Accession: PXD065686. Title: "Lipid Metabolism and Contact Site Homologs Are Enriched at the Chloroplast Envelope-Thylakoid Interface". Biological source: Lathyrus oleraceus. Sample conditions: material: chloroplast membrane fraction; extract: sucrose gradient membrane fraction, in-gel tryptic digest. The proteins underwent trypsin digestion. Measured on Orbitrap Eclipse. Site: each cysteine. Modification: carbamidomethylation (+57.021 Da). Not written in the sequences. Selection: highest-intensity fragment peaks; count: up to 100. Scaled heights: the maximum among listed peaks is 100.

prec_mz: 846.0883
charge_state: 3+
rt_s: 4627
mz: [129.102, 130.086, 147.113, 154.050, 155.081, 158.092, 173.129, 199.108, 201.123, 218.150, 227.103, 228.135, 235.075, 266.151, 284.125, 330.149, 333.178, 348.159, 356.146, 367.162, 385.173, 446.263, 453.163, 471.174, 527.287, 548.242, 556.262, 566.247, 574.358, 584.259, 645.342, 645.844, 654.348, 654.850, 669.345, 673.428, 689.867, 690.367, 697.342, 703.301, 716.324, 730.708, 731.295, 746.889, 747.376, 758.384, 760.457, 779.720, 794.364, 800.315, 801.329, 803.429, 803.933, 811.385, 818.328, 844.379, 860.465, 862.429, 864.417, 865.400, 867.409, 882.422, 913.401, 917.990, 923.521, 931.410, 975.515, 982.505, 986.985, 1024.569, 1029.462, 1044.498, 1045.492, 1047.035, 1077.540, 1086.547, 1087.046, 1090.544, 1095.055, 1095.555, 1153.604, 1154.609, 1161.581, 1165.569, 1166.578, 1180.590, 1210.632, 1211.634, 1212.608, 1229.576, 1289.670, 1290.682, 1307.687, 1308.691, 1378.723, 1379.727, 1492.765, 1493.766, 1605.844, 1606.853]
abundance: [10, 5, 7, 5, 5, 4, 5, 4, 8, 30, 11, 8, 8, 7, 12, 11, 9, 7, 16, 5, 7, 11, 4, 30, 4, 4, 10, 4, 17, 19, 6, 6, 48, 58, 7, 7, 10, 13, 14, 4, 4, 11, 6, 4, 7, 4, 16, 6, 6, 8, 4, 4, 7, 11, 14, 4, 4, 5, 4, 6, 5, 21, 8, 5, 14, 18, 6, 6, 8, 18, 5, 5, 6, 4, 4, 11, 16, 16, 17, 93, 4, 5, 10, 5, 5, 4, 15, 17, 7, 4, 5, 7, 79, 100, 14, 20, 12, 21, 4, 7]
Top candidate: ISM(+15.99)PEEDLLNAPGETYSVKLDAK
P(correct): 0.99
Could also be: -
Molecular formula: C110H178N26O40S | Bonds covered: 19 of 22
Ions assigned: 129.10: y1-H2O, 130.09: y1-NH3, 147.11: y1, 173.13: a2, 201.12: b2, 218.15: y2, 284.13: internal PGE, 330.15: b3-H2O, 333.18: y3, 348.16: b3, 356.15: internal PEE, 385.17: internal PGET, 446.26: y4, 471.17: internal PEED, 574.36: y5, 584.26: internal PEEDL, 645.34: y12-H2O 2+, 645.84: y12-H2O 2+ 13C, 654.35: y12 2+, 654.85: y12 2+ 13C, 673.43: y6, 689.87: y13 2+, 690.37: y13 2+ 13C, 697.34: internal PEEDLL, 703.30: b6, 746.89: y14 2+, 760.46: y7, 800.32: b7-H2O, 803.43: y15 2+, 803.93: y15 2+ 13C, 818.33: b7, 867.41: b8-CH4SO, 913.40: b8-H2O, 923.52: y8, 931.41: b8, 1024.57: y9, 1044.50: b9, 1045.49: b9 13C, 1086.55: y20-NH3 2+, 1087.05: y20-NH3 2+ 13C, 1095.06: y20 2+, 1153.60: y10, 1154.61: y10 13C, 1165.57: b11-CH4SO, 1166.58: b11-CH4SO 13C, 1210.63: y11, 1211.63: y11 13C, 1229.58: b11, 1289.67: y12-H2O, 1290.68: y12-H2O 13C, 1307.69: y12, 1308.69: y12 13C, 1378.72: y13, 1379.73: y13 13C, 1492.77: y14, 1493.77: y14 13C, 1605.84: y15, 1606.85: y15 13C